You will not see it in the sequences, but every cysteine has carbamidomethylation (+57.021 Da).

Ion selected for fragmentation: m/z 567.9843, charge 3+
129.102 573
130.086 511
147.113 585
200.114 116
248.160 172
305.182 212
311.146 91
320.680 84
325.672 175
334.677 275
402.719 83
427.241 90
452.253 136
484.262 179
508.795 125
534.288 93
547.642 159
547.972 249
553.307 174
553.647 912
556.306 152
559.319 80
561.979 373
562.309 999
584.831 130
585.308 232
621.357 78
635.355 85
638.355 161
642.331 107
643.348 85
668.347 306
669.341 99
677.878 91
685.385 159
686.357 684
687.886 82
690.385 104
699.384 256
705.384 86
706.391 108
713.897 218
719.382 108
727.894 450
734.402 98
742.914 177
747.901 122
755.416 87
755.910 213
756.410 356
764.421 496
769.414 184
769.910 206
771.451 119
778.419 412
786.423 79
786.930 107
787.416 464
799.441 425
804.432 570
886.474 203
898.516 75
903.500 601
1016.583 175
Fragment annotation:
| m/z | ion |
|---|---|
| 562.309 | precursor-NH3^3 |
| 686.357 | b6 |
| 903.500 | y8 |
| 147.113 | y1 |
| 129.102 | y1-H2O |
| 804.432 | y7 |
| 130.086 | y1-NH3 |
| 727.894 | b13^2 |
| 799.441 | b7 |
| 778.419 | b14^2 |
| 561.979 | precursor-H2O^3 |
| 668.347 | b6-H2O |
| 334.677 | b6-H2O^2 |
| 699.384 | b12^2 |
| 585.308 | b5 |
| 305.182 | y3 |
| 769.910 | b14-NH3^2 |
| 886.474 | y8-NH3 |
| 769.414 | b14-H2O^2 |
| 484.262 | b4 |
| 742.914 | y14-H2O^2 |
| 1016.583 | y9 |
| 248.160 | y2 |
| 638.355 | y12^2 |
| 452.253 | y8^2 |
| 584.831 | b10^2 |
| 508.795 | y9^2 |
| 771.451 | a7 |
| 200.114 | b1 |
| 719.382 | b13-NH3^2 |
| 690.385 | y6 |
| 534.288 | y5 |
| 311.146 | b2-NH3 |
| 427.241 | b3 |
| 635.355 | b11^2 |
| 402.719 | y7^2 |
| 687.886 | y13^2 |
| 559.319 | y10^2 |
| 786.423 | y7-H2O |
| 898.516 | b8 |
Assignment: [Carbamyl]-RQVGTTLVNRTQGTK [fairly high]
Elemental formula: C69H124N26O24; Calculated mass: 1700.9282 Da; Precursor error: +1.7 ppm; Bond coverage: 14 of 14; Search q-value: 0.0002; Protein: Small ribosomal subunit protein eS1 (LOC113498677, A0A7E5W2S7); Taxon: Trichoplusia ni; Precursor neutral mass: 1700.931 Da

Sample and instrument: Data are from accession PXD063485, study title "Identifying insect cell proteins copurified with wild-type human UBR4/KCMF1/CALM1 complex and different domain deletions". Species: Trichoplusia ni. Sample conditions: strain: High Five cells; material: purified recombinant human UBR4/KCMF1/CALM1 complex with copurified insect proteins; extract: HisTrap affinity and size-exclusion purification. enzyme=trypsin. Instrument: Orbitrap Exploris 480, HCD.